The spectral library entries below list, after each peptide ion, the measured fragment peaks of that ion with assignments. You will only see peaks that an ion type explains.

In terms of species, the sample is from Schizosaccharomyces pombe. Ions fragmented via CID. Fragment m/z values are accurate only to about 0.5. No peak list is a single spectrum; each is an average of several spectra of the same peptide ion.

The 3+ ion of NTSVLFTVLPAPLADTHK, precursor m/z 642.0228
401.90	156	b4
475.20	486	y9 2+
515.10	148	b5
531.80	329	y10 2+
581.10	262	y11 2+
621.30	370	b12 2+
631.50	518	y12 2+
705.40	651	y13 2+
761.90	999	y14 2+
781.10	223	y7
811.50	505	y15 2+
854.90	992	y16 2+
949.30	500	y9
950.30	163	y9 isotope
Match confidence: 99%

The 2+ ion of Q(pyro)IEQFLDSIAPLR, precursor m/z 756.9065
354.10	12	b3
385.30	651	y3
456.30	557	y4
569.30	81	y5
601.20	40	a5
629.20	24	b5
656.30	47	y6
724.20	25	b6-H2O
742.00	145	b6
747.80	51	prec-H2O 2+
771.40	58	y7
857.20	50	b7
926.40	20	b8-H2O
944.30	53	b8
1039.40	414	b9-H2O
1057.40	254	b9
1128.40	999	b10
Match confidence: 99%

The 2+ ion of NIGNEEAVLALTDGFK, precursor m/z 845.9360
351.20	129	y3
466.30	159	y4
528.40	86	b5
567.30	512	y5
640.30	86	b6-NH3
662.40	101	y6-H2O
680.30	655	y6
681.30	109	y6 isotope
711.20	155	b7-NH3
751.40	904	y7
752.40	137	y7 isotope
810.40	999	b8-NH3
811.30	217	b8-NH3 isotope
827.50	290	b8
864.50	793	y8
865.50	213	y8 isotope
923.50	338	b9-NH3
924.40	116	b9-NH3 isotope
940.40	153	b9
963.50	369	y9
964.50	110	y9 isotope
994.40	246	b10-NH3
1011.40	162	b10
1034.60	350	y10
1035.50	120	y10 isotope
1107.50	162	b11-NH3
1124.50	191	b11
1125.50	93	b11 isotope
1163.50	361	y11
1292.70	137	y12
1340.70	112	b13
1406.60	104	y13
1463.60	634	y14
1464.70	205	y14 isotope
1544.70	105	b15
Match confidence: 99%

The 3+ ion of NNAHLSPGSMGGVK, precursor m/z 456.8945
319.20	154	b6 2+
360.30	130	y4
366.90	999	y8 2+
396.40	94	b8 2+
410.30	97	y9 2+
491.30	95	y5
550.20	57	b5
571.00	628	y12 2+
578.30	302	y6
579.40	79	y6 isotope
620.30	113	b6-NH3
621.20	47	b6-NH3 isotope
627.90	167	y13 2+
635.30	176	y7
636.40	63	y7 isotope
637.30	350	b6
638.30	102	b6 isotope
732.40	314	y8
733.40	107	y8 isotope
Match confidence: 99%

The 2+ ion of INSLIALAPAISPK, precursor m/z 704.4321
513.30	77	a5
523.20	106	b5-H2O
541.40	74	b5
594.30	140	b6-H2O or y6-H2O
612.30	684	y6 or b6
683.30	999	y7
695.40	390	prec-H2O 2+
725.50	203	b7
796.40	709	y8
867.50	549	y9
946.50	91	b10-H2O
980.70	199	y10
1077.60	317	b11
1180.70	80	y12
Match confidence: 99%

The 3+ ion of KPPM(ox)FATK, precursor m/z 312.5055
120.10	151	F immonium
129.10	113	y1-H2O
147.10	63	y1
226.20	412	b2
233.80	87	y4 2+
235.70	581	b4 2+
248.20	147	y2
319.30	131	y3
323.30	68	b3
344.60	177	b6 2+
355.70	999	y6 2+
395.30	127	b7 2+ or y7-H2O 2+
466.20	625	y4
467.30	79	y4 isotope
470.30	85	b4
Match confidence: 98%